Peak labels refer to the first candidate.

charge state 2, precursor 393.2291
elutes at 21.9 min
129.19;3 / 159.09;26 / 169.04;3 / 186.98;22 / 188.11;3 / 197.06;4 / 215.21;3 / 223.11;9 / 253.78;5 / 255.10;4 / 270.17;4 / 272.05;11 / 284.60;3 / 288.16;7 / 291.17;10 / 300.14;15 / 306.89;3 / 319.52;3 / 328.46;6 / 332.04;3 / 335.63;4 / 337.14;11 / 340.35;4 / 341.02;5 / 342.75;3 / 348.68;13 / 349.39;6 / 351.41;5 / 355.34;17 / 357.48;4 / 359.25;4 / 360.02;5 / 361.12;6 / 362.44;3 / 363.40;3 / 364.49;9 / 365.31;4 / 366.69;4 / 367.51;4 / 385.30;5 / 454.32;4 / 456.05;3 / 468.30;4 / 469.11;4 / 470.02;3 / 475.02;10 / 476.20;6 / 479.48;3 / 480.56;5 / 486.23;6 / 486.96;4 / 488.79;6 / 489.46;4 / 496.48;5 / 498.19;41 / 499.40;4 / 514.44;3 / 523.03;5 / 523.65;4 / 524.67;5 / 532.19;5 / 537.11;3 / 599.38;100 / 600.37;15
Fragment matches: {"y_3": 300.14, "y_6": 599.38, "b_5": 486.23, "b_7^2": 348.68, "a_2": 159.09, "y_2 or b_2": 186.98, "y_6 iso1": 600.37}
Top hit: VSNKGLPA
Estimated confidence: 90%
PTMs: none; Error: -0.8 ppm; Share of listed intensity explained: 38%; Protein: Immunoglobulin heavy constant gamma 2 (IGHG2, P01859); Organism: Homo sapiens; Peptide ends: one end was not made by the enzyme

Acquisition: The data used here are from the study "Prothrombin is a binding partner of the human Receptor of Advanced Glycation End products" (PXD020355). Source organism: Homo sapiens. Proteolysis was carried out with trypsin. Instrument: LTQ Orbitrap; fragmentation: CID. Fragment m/z values are accurate only to about 0.5.